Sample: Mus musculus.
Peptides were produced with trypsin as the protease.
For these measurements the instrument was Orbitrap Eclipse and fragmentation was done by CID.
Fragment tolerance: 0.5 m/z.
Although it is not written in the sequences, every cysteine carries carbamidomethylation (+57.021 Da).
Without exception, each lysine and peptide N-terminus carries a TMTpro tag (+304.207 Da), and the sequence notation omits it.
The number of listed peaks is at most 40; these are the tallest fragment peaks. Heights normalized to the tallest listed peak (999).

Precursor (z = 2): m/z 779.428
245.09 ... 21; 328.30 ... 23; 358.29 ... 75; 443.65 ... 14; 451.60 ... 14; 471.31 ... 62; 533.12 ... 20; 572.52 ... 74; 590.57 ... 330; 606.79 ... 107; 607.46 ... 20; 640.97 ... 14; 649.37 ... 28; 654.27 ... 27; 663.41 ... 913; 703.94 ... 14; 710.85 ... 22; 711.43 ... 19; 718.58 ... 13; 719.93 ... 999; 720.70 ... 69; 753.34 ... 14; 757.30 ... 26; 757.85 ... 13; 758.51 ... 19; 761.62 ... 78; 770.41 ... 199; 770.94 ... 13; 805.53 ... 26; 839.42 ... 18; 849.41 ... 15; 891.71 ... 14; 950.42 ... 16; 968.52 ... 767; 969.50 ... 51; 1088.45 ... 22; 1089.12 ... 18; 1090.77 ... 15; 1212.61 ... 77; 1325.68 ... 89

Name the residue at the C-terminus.
Threonine, written T.

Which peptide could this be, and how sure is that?
LGDNTYPFLLT
Assignment confidence: 99%

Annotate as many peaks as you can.
328.30 y3-H2O+, 590.57 y5+, 770.41 precursor-H2O++, 805.53 b5+, 968.52 y8+, 969.50 y8+ isotope, 1212.61 b8+, 1325.68 b9+

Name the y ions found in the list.
y5 and y8.

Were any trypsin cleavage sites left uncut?
No.